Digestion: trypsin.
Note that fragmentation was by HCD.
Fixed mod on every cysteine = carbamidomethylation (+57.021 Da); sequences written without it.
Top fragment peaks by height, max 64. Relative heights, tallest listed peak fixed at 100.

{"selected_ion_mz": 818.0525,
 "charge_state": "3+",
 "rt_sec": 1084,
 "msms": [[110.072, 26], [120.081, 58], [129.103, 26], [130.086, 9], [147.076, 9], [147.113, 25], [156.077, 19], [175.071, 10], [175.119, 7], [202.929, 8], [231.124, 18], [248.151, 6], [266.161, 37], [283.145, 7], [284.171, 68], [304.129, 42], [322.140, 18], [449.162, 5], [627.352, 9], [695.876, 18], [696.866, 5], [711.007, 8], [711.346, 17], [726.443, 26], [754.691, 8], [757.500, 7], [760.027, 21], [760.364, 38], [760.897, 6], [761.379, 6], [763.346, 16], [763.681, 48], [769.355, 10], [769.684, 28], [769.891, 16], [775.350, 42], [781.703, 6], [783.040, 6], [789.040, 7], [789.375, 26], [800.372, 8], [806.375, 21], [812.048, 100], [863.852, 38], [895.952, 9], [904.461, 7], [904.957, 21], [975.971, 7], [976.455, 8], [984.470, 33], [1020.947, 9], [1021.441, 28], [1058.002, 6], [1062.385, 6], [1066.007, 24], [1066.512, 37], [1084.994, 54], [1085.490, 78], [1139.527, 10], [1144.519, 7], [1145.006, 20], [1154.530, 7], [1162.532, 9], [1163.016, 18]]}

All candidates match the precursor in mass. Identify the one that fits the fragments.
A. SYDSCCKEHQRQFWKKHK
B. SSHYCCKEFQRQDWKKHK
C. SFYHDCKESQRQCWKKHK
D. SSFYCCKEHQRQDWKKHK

SSFYCCKEHQRQDWKKHK, choice D. Tally of matched b and y ions: 6 for A, 9 for B, 6 for C and 15 for D.

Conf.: firm, 99%
Fragment matches: imm. H at 110.07, imm. F at 120.08, y1-H2O+ at 129.10, y1-NH3+ at 130.09, a2+ at 147.08, y1+ at 147.11, b2+ at 175.07, y2-H2O+ at 266.16, y2+ at 284.17, b3-H2O+ at 304.13, b3+ at 322.14, CCK internal at 449.16, y9++ at 627.35, y10++ at 695.88, y15+++ at 711.01, y15+++ isotope at 711.35, y5+ at 726.44, y16+++ at 760.03, y16+++ isotope at 760.36, y17+++ at 789.04, precursor-H2O+++ at 812.05, b13++ at 863.85, y13-NH3++ at 895.95, y13++ at 904.46, y14-NH3++ at 975.97, y14++ at 984.47, b15++ at 1020.95, b8+ at 1062.39, y15++ at 1066.01, y15++ isotope at 1066.51, b16++ at 1084.99, b16++ isotope at 1085.49, y16++ at 1139.53, b17-H2O++ at 1144.52, b17-NH3++ at 1145.01